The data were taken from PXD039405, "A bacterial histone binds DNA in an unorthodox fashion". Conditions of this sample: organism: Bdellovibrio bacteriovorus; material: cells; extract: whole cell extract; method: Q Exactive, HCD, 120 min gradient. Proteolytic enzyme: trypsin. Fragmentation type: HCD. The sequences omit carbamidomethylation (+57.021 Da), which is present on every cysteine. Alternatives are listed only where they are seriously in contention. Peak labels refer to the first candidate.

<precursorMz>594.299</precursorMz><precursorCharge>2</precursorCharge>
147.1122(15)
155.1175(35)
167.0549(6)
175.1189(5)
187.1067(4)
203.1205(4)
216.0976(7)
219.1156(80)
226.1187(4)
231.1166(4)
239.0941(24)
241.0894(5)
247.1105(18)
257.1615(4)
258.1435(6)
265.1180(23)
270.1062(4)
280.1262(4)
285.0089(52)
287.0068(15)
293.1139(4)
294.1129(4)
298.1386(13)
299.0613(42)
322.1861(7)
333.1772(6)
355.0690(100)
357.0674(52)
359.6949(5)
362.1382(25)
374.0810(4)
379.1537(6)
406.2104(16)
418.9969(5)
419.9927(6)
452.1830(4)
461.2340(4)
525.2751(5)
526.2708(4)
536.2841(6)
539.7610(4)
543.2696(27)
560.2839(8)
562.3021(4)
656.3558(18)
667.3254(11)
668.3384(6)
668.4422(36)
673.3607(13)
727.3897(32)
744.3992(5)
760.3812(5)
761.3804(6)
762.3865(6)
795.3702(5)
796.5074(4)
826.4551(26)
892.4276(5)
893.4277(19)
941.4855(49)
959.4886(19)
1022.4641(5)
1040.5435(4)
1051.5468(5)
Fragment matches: y1 at 147.1122; y3 at 406.2104; y4 at 543.2696; y5 at 656.3558; y6 at 727.3897; y7 at 826.4551; y8 at 941.4855; y9 at 1040.5435; b2 at 247.1105; b3 at 362.1382; y2-H2O at 257.1615; y2-NH3 at 258.1435; b3-CH4SO at 298.1386; a2 at 219.1156; p-CH4SO 2+ at 562.3021; ALH internal at 322.1861
Best hit: M(ox)VDVALHMQK
ID confidence: very strong, 99%
Lower-ranked matches: nothing close
Modifications: oxidation on M1
Chemical formula: C50H86N14O15S2
Share of listed intensity explained: 36%
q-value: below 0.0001
Taxon: Bdellovibrio bacteriovorus
Residues whose order the peaks leave open: M8-Q9